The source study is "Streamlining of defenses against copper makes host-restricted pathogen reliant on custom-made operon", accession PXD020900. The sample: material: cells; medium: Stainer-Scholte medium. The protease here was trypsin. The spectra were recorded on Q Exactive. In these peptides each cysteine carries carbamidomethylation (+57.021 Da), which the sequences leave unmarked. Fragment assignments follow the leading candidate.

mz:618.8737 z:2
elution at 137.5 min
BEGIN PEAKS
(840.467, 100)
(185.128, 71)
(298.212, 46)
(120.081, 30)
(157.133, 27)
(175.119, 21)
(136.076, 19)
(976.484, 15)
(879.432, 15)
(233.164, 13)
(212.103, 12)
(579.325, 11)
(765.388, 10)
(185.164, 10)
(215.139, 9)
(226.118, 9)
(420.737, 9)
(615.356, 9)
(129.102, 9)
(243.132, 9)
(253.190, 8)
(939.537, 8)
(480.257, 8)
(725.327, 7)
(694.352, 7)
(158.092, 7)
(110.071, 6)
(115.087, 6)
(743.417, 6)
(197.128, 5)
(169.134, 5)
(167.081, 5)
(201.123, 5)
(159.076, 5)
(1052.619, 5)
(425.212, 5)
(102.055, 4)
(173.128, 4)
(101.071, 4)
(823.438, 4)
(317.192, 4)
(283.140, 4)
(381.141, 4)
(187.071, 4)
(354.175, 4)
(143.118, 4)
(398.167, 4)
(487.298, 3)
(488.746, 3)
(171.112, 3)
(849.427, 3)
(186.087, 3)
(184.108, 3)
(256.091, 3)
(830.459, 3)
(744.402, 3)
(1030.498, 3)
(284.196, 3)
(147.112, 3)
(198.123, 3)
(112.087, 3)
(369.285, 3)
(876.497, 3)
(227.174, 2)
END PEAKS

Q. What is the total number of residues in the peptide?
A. Residues: 11.

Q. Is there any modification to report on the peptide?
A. No, nothing to report.

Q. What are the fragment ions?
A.
mz,ion
175.119,y1
487.298,y4
615.356,y5
743.417,y6
840.467,y7
420.737,y7++
939.537,y8
1052.619,y9
185.128,b2
298.212,b3
158.092,y1-NH3
823.438,y7-NH3
157.133,a2
169.134,int VP-CO
197.128,int VP
198.123,int PQ-CO
226.118,int PQ
227.174,int LL
354.175,int PQQ
425.212,int PQQA
101.071,imm. Q
112.087,imm. R-NH3

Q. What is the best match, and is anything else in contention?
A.
1) ALLVPQQALQR (confident)